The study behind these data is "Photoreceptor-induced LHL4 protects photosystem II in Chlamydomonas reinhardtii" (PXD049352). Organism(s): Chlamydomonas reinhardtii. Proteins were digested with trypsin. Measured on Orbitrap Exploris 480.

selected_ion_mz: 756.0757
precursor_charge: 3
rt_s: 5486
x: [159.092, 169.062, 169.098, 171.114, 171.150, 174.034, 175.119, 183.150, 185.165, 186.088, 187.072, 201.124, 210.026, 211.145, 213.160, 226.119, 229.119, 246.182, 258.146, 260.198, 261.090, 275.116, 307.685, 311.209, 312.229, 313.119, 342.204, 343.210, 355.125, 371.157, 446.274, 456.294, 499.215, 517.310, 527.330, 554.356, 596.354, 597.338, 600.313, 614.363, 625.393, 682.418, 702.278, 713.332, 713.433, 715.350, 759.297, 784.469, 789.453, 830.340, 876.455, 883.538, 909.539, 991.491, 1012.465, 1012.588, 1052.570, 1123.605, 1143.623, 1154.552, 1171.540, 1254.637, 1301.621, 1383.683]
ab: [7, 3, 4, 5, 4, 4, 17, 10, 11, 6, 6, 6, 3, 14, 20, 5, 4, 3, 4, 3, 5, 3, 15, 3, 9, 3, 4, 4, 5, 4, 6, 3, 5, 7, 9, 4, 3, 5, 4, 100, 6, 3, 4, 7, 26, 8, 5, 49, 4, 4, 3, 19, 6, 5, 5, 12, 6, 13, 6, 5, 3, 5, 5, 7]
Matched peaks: 175.12 y1 +R, 446.27 y4 +GIT, 517.31 y5 +A, 614.36 y6 +P, 307.69 y6^2, 713.43 y7 +V, 784.47 y8 +A, 883.54 y9 +V, 1012.59 y10 +E, 1143.62 y11 +M, 213.16 b2 +VL, 312.23 b3 +V, 554.36 b5 +LE, 625.39 b6 +A, 682.42 b7 +G, 1052.57 b11, 1123.61 b12 +A, 1254.64 b13 +M, 1383.68 b14 +E, 596.35 y6-H2O, 597.34 y6-NH3, 185.17 a2, 169.10 PA internal, 171.11 VA internal, 187.07 DA internal, 201.12 EV-CO internal, 226.12 AGP internal, 229.12 EV internal, 261.09 ME internal, 342.20 VLE internal, 371.16 PTGD internal
Assignment: VLVLEAGPTGDAMEVAVPAGITR
Reliability: very strong
Molecular formula: C99H168N26O32S; Calculated monoisotopic mass: 2265.2039 Da; Error: +0.6 ppm; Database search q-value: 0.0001; Protein match: Fatty acid photodecarboxylase, chloroplastic (FAP, A8JHB7); Order taken from the database: V1-L2, L4-E5, P8-D11, G20-T22